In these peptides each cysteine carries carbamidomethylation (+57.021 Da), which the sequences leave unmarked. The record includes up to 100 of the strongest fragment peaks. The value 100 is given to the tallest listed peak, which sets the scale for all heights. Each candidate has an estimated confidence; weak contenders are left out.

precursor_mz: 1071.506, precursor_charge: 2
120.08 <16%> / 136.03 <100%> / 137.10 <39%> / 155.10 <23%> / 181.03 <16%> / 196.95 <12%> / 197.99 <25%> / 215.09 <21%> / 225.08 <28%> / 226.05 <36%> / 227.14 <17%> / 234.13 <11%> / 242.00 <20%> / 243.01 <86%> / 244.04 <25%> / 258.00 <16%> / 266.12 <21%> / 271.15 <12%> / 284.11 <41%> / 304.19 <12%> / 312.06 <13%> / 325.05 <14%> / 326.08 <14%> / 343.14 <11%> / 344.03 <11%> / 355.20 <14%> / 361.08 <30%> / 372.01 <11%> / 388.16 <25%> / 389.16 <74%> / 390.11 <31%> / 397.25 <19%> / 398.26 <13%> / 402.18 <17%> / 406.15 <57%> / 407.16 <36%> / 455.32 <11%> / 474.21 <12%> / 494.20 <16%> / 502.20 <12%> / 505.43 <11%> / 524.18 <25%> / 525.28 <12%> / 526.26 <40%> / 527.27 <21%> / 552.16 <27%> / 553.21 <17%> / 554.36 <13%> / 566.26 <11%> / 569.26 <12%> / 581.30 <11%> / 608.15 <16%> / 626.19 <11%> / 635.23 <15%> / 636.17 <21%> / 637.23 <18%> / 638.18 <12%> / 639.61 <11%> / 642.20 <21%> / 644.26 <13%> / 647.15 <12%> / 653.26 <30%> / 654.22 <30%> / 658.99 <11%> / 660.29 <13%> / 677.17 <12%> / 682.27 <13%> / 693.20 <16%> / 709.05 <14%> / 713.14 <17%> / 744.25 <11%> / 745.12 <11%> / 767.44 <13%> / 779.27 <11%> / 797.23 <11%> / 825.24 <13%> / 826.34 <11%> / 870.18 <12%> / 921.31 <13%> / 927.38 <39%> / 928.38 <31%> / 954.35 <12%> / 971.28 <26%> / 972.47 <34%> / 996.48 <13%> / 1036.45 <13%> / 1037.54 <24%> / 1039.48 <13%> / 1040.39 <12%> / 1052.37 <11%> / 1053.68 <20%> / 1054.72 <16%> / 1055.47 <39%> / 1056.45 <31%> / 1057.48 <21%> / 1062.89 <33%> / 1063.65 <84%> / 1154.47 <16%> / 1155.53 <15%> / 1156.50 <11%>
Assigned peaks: 120.08 is F immonium, 136.03 is Y immonium, 155.10 is y1, 215.09 is a2, 225.08 is b2-H2O, 226.05 is b2-NH3, 243.01 is b2, 266.12 is y2-H2O, 284.11 is y2, 388.16 is b3-H2O, 389.16 is b3-NH3, 397.25 is y3, 406.15 is b3, 526.26 is y4, 552.16 is b4-NH3, 569.26 is b4, 642.20 is a5, 653.26 is b5-NH3, 767.44 is y6, 927.38 is y7, 1055.47 is y8, 1056.45 is y8 M+1, 1062.89 is parent-H2O²⁺, 1154.47 is y9
ID: QNYYTGNFVQCLQEIEK(+8.01)
Conf.: 99%
Lower-ranked matches: none found
Calculated monoisotopic mass: 2140.9979 Da
Bond coverage: 11 of 16
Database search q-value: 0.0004
Species: Saccharomyces cerevisiae
Neutral mass: 2140.997 Da

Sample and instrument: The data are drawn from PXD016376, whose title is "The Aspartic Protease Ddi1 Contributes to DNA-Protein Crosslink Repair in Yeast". The sample is from Saccharomyces cerevisiae. Conditions of this sample: material: chromatin fraction. Digestion protease: trypsin. The fragmentation method was HCD, and the measurements were made on Orbitrap Fusion. Fragment m/z values are accurate only to about 0.5.